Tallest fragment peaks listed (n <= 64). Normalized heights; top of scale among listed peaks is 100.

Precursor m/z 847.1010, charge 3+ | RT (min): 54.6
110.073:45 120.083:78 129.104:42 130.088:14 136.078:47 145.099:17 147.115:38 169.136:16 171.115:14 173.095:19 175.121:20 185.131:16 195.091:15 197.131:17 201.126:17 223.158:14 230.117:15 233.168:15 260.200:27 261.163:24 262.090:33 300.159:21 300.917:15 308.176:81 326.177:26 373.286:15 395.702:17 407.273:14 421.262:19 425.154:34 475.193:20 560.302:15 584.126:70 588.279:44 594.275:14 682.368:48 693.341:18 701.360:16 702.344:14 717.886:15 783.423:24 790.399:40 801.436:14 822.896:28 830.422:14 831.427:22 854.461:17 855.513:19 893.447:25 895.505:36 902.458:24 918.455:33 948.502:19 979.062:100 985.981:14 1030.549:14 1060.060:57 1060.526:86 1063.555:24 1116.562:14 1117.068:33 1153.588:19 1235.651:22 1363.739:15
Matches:
1. IGHIGMYRDEETLEPVEYFIK: 90%
Modifications: none | Chemical formula: C116H175N27O35S | Mass error: +13.7 ppm | Matched intensity: 34% | Backbone bonds with an ion: 7 of 20 | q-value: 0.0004 | Neutral mass: 2538.281 Da
Interpreted peaks: 147.12 y1 | 260.20 y2 | 407.27 y3 | 895.51 y7 | 1116.56 y18++ | 790.40 y19+++ | 171.12 b2 | 308.18 b3 | 421.26 b4 | 822.90 b14++ | 129.10 y1-H2O | 130.09 y1-NH3 | 326.18 internal EPV | 110.07 imm(H) | 120.08 imm(F) | 136.08 imm(Y) | 1117.07 y18++ M+1

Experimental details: Conditions of this sample: material: bacterial cells; medium: meat simulation medium; time: exponential growth phase. The digesting enzyme was trypsin. MS/MS on Q Exactive HF-X, fragmentation by HCD.